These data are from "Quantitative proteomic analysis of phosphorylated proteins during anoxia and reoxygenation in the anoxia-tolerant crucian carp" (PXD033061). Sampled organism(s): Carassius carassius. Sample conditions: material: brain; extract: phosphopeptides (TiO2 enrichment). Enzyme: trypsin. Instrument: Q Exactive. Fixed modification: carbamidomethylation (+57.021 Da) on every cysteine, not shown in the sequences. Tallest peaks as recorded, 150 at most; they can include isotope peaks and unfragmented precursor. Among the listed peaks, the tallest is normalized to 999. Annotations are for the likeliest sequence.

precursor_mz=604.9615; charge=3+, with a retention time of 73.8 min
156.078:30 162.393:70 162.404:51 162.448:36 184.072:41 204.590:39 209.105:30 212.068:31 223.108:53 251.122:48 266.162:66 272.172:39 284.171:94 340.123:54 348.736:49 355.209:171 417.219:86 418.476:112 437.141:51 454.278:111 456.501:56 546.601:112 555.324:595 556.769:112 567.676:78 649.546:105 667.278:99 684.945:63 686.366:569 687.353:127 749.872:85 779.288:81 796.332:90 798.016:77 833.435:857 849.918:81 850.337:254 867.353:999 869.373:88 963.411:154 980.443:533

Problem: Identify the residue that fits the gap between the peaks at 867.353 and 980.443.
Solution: The interval measures 113.090 and matches leucine or isoleucine (L/I), residue mass 113.084.

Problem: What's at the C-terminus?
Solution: K, lysine.

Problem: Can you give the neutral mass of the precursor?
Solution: With 1.00728 as the proton mass, (m/z − 1.00728) × 3 = 1811.863 Da.

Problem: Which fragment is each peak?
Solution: y2 +HK at 284.17 | y3 +A at 355.21 | y4 +V at 454.28 | y5 +T at 555.32 | y6 +M at 686.37 | y7 +F at 833.44 | y7++ at 417.22 | y15++ at 849.92 | b6 at 667.28 | b8 +EA at 867.35 | b9 +I at 980.44 | y2-H2O at 266.16 | b2-NH3 at 212.07 | b7-NH3 at 779.29 | b8-NH3 at 850.34 | b9-NH3 at 963.41 | internal-AH at 209.11 | internal-SDH at 340.12

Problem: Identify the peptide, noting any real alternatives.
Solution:
1. NNSDHVEAIFMTVAHK (confidence 99%)